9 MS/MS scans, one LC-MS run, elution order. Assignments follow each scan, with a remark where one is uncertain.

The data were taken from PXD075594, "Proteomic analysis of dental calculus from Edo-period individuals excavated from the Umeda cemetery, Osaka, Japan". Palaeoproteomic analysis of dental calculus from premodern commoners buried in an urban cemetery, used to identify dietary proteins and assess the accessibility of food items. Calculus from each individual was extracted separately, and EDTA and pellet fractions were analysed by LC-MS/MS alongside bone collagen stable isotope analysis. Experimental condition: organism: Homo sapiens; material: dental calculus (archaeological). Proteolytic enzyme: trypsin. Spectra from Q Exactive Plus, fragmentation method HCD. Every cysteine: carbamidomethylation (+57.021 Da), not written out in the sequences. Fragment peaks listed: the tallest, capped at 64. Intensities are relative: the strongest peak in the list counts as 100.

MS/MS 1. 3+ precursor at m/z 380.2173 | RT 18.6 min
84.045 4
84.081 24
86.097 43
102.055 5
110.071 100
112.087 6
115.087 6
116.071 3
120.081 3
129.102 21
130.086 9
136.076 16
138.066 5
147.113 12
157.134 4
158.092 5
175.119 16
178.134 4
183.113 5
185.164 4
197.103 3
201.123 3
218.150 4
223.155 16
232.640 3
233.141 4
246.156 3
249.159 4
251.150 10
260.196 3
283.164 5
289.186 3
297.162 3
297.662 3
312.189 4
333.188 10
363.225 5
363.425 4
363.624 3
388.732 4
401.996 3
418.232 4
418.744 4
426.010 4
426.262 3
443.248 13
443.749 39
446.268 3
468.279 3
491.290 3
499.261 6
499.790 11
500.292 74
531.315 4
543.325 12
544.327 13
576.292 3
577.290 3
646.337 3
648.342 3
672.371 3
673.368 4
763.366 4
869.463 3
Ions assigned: immonium H = 110.071; y9^2+i = 500.292; immonium L/I = 86.097; y8^2+i = 443.749; a2 = 223.155; y1 = 175.119; y5+i = 544.327; y8^2 = 443.248; y5 = 543.325; y9^2 = 499.790; b2 = 251.150; y3 = 333.188; immonium R-17 = 112.087; y1-17 = 158.092; internal IS-18 = 183.113; immonium E = 102.055; b2-18 = 233.141; immonium E-18 = 84.045; y6+i = 673.368; internal IS = 201.123; y4 = 446.268; y2 = 246.156; b4^2 = 232.640; b5^2+i = 297.662; b5-17+i = 577.290; b5-17 = 576.292; b5^2 = 297.162; y6 = 672.371
Best hit: HLGREPISAR at M+3
Est. probability: 0.99

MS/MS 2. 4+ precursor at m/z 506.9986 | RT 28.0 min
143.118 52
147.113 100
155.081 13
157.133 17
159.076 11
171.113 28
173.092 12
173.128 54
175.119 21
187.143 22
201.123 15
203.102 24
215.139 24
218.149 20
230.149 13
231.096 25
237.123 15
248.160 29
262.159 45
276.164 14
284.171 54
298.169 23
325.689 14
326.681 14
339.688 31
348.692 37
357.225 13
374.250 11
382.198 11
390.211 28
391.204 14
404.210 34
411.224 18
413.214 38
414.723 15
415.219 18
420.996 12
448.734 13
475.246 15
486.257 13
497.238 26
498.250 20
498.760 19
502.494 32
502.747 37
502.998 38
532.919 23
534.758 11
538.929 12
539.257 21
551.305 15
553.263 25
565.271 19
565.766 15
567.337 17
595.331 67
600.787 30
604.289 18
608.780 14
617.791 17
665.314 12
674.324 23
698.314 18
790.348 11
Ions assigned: y1 = 147.113; b5 = 595.331; a2 = 173.128; b7^2 = 413.214; precursor-17^4+i = 502.998; precursor-17^4 = 502.747; b6^2 = 348.692; b7-18^2 = 404.210; precursor-18^4 = 502.494; b6-18^2 = 339.688; y10^2 = 600.787; y2 = 248.160; b9-18^2 = 497.238; internal TE = 231.096; internal TE-28 = 203.102; b5^2 = 298.169; y9^2 = 565.271; y3 = 411.224; y6^2 = 415.219; a5 = 567.337; b2 = 201.123; y2-18 = 230.149; b8^2 = 448.734; b3 = 357.225; b14^3 = 538.929; y11^2 = 665.314; b10^2 = 534.758
Best hit: TVRTHTEADGQFRN(deam)YTK
Est. probability: 0.55
Alternative assignments: TVRTHTEADGQ(deam)FRNYTK (0.45)

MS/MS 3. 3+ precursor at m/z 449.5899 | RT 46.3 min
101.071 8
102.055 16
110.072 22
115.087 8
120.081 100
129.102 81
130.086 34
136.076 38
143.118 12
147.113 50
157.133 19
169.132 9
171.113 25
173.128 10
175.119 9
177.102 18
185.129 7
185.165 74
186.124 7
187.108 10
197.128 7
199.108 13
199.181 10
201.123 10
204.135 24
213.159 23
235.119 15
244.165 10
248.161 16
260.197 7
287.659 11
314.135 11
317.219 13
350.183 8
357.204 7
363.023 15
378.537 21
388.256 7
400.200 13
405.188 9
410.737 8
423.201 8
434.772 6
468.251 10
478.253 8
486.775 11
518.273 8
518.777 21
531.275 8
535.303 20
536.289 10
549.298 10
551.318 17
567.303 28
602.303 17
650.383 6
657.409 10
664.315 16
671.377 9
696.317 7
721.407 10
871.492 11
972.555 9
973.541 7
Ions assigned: y1-18 = 129.102; a2 = 185.165; y1 = 147.113; y1-17 = 130.086; y10^2 = 567.303; b2 = 213.159; y9^2 = 518.777; y10^3 = 378.537; y10-64^2 = 535.303; internal PTD = 314.135; y9-64^2 = 486.775; y8^2 = 468.251; y6 = 721.407; y7^2 = 410.737
Best hit: LVPTDVTARM(ox)VK at M+1
Est. probability: 0.99

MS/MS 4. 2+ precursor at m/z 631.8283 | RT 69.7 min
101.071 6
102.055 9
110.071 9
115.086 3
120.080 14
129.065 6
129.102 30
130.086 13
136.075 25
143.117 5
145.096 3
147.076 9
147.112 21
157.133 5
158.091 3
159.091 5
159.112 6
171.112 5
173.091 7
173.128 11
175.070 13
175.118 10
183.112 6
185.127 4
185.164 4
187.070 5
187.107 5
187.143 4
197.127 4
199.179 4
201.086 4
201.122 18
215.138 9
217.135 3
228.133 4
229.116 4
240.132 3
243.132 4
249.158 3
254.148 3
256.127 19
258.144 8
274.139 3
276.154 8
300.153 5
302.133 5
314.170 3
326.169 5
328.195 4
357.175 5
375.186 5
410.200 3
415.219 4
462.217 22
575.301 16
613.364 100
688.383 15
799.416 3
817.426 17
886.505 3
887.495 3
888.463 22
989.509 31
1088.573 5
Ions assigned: no ion series assigned
Best hit: not identified

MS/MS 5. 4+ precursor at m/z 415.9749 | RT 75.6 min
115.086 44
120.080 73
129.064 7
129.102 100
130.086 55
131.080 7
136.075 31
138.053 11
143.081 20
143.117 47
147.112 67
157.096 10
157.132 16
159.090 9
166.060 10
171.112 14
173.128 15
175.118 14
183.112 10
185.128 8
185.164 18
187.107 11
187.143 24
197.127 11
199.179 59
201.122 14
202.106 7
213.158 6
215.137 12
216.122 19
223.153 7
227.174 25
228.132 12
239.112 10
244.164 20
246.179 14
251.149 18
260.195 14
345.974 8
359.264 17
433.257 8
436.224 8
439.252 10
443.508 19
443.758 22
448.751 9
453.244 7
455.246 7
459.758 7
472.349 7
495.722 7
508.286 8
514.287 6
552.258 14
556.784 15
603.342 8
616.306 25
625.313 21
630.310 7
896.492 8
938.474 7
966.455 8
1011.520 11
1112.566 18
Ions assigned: y1-18 = 129.102; immonium F = 120.080; y1 = 147.112; y1-17 = 130.086; a2 = 115.086; y10-18^2 = 616.306; y10^2 = 625.313; b2 = 143.081; y9 = 1112.566; y9^2 = 556.784; y2 = 260.195; internal AGV = 228.132; y8 = 1011.520; y7^2 = 448.751; y7 = 896.492
Best hit: AAGVIHTDFE(me)QAFIK
Est. probability: 0.55
Alternative assignments: AAGVIHTD(me)FEQAFIK (0.10)

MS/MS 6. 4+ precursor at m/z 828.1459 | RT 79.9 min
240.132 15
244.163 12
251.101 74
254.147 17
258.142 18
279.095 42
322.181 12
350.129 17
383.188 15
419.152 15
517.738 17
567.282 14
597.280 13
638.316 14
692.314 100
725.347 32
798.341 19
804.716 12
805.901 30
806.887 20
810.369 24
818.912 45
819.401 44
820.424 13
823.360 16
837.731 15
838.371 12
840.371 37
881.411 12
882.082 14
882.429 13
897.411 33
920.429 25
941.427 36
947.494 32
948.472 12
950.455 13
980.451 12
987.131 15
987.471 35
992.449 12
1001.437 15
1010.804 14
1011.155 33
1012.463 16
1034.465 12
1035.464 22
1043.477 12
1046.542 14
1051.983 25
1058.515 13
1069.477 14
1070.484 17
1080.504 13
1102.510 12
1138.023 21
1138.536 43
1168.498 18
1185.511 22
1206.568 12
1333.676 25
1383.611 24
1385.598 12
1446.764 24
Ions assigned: a2 = 251.101; y19^2 = 1138.536; b2 = 279.095; y17-17^2 = 987.471; y7 = 897.411; b19^2 = 1051.983; y24^3 = 920.429; y8+i = 1035.464; b21^2 = 1138.023; y6 = 798.341; y2-18 = 258.142; b3 = 350.129; y8^2 = 517.738; internal AAP = 240.132; b4-18 = 419.152; y26^3 = 987.131; b23^3 = 837.731; y27^3 = 1010.804; y23^3 = 882.082; b20^2 = 1102.510; y8 = 1034.465; b19-17^2 = 1043.477; b22^3 = 804.716; y10 = 1206.568
Best hit: DYASIDAAPEERERGITIN(deam)TAHVEYETEK at M+1
Est. probability: 0.90

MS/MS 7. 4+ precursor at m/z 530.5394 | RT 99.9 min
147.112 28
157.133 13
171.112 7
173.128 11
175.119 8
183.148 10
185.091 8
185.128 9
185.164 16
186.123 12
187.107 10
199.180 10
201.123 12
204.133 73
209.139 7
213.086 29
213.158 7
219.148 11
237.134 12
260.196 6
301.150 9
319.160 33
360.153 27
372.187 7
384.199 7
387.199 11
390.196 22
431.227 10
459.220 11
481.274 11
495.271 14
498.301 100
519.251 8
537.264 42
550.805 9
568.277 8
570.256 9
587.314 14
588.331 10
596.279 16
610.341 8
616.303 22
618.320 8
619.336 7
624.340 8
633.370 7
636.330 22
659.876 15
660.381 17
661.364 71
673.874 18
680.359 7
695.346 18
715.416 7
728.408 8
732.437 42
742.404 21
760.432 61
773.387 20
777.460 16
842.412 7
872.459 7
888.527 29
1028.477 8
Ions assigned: b4 = 498.301; y2 = 204.133; b5 = 661.364; b6 = 760.432; y5 = 537.264; a6 = 732.437; y3 = 319.160; b7 = 888.527; internal PD = 213.086; y1 = 147.112; internal PDF = 360.153; y6 = 636.330; y4 = 390.196; y11^2 = 616.303; b12^2 = 742.404; y7 = 773.387; internal PDFVHV = 695.346; b11^2 = 673.874; internal PDFVH = 596.279; b12^3 = 495.271; internal VH = 237.134; y2-18 = 186.123; b4-17 = 481.274; y7^2 = 387.199; internal PDFV = 459.220; y2-17 = 187.107; b9^2 = 550.805; y3-18 = 301.150; b10^2 = 624.340; y6-18 = 618.320; internal PD-28 = 185.091; y5-18 = 519.251; internal VH-28 = 209.139; internal FVH = 384.199; y12^2 = 680.359; a5 = 633.370; y4-18 = 372.187; y8 = 872.459
Best hit: RILN(deam)YVKPDFVHVFADGK
Est. probability: 0.95

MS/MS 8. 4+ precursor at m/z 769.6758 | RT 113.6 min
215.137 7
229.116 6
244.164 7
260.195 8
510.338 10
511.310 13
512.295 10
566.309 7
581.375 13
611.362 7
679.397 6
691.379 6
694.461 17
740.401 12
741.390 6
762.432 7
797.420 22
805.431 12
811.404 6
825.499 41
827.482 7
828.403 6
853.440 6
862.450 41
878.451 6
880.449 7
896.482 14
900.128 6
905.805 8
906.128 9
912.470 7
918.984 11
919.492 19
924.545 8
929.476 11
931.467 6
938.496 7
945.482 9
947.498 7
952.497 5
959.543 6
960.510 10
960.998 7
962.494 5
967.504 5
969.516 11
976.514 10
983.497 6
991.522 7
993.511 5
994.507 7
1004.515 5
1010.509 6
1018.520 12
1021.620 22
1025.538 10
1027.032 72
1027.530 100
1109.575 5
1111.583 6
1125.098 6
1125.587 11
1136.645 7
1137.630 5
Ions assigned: b18^2+i = 1027.530; b18^2 = 1027.032; y7 = 825.499; b15^2 = 862.450; b7 = 797.420; y9 = 1021.620; b16^2+i = 919.492; y6 = 694.461; b8 = 896.482; y9^2 = 511.310; y5 = 581.375; b18-17^2 = 1018.520; b6 = 740.401; b17^2 = 969.516; b16^2 = 918.984; b4 = 512.295; b26^3 = 976.514; b9 = 1025.538; b17-18^2 = 960.510; y4 = 510.338; y2 = 260.195; b17-17^2 = 960.998; internal LT = 215.137; y10 = 1136.645; b5 = 611.362; b20^2 = 1125.098; internal VE = 229.116; b12^2 = 691.379; b15-18^2 = 853.440
Best hit: RIQNVEGVEVTRINDLTDPVMLAHLLK at M+2
Est. probability: 0.85
Alternative assignments: RIQNVEGVEVTRIN(deam)DLTDPVMLAHLLK at M+1 (0.10)

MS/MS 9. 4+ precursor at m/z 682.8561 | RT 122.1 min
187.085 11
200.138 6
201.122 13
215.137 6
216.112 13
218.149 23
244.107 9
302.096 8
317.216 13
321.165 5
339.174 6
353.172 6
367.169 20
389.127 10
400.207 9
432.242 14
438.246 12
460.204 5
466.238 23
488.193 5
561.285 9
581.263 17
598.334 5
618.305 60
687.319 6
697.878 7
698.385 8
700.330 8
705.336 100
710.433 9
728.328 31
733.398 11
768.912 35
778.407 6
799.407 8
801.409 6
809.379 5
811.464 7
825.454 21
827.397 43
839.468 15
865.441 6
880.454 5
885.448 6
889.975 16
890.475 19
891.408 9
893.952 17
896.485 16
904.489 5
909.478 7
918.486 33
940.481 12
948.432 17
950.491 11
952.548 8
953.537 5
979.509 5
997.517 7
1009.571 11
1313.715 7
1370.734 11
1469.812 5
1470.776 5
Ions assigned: y7 = 705.336; y6 = 618.305; b8 = 827.397; b15^2 = 768.912; b18^2 = 918.486; b7 = 728.328; b5 = 466.238; y2 = 218.149; b16^2 = 825.454; b4 = 367.169; b17^2+i = 890.475; y17^2 = 893.952; y9 = 948.432; b6 = 581.263; b17^2 = 889.975; y4 = 432.242; internal GW-28 = 216.112; y2-17 = 201.122; y3 = 317.216; b9 = 940.481; a5 = 438.246; y18^2 = 950.491; b14^2 = 733.398; internal SGED = 389.127; internal GW = 244.107; y5 = 561.285; y8 = 891.408; a8 = 799.407; internal GED = 302.096; b13^2+i = 698.385; b13^2 = 697.878; b18-18^2 = 909.478; y2-18 = 200.138; y16^2 = 865.441; a4 = 339.174; y7^2 = 353.172; y15^2 = 801.409; y7-18 = 687.319
Best hit: AGTHVDFVLGQIRAALEGWSGEDVAK at M+2
Est. probability: 0.99